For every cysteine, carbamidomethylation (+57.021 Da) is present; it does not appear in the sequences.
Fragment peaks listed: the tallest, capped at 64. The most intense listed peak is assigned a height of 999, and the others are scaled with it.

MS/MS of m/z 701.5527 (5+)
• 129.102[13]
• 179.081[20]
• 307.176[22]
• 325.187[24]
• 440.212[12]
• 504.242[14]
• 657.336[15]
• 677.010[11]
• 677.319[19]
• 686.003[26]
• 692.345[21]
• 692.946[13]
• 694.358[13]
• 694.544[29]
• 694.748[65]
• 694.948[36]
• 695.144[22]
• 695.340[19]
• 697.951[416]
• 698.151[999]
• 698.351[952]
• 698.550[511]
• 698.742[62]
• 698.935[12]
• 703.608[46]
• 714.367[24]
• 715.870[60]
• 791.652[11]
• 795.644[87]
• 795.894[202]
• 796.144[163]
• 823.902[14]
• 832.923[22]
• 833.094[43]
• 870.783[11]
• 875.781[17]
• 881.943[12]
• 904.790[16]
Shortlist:
- (ac)-PGKPEGSPSQGGNKPQGPPPHPGKPQGPPPQEGNK (confidence 60%)
Precursor neutral mass: 3502.727 Da
Interpreted peaks: 698.151 is prec-NH3^5, 698.351 is prec-NH3^5 M+1, 698.550 is prec-NH3^5 M+2, 697.951 is prec-H2O^5, 715.870 is y14^2, 833.094 is y25^3, 714.367 is y21^3, 325.187 is b3, 307.176 is b3-H2O, 832.923 is y16^2, 179.081 is b2-H2O, 695.340 is b7, 677.319 is b7-H2O, 875.781 is y26^3, 904.790 is y27^3, 504.242 is b10^2, 129.102 is y1-H2O, 440.212 is b9^2

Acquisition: The specimen is from Homo sapiens. Fragmentation was done with HCD.